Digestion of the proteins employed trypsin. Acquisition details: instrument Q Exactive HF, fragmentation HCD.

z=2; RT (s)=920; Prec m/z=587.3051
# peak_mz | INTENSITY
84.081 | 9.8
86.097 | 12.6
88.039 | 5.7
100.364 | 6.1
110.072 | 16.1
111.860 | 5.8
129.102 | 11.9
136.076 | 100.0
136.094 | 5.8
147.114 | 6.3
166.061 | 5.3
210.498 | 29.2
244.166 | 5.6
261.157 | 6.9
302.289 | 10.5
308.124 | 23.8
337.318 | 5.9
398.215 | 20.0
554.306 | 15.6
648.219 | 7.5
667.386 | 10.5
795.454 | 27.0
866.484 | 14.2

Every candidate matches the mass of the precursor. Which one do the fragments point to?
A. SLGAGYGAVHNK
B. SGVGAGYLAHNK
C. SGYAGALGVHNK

The peptide is SGYAGALGVHNK (C). Counting the matched b and y ions gives 3 for A, 3 for B and 8 for C.

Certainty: firm
Assigned peaks: 84.081 [imm(K-NH3)], 86.097 [imm(L/I)], 110.072 [imm(H)], 129.102 [y1-H2O+], 136.076 [imm(Y)], 147.114 [y1+], 261.157 [y2+], 308.124 [b3+], 398.215 [y3+], 554.306 [y5+], 667.386 [y6+], 795.454 [y8+], 866.484 [y9+]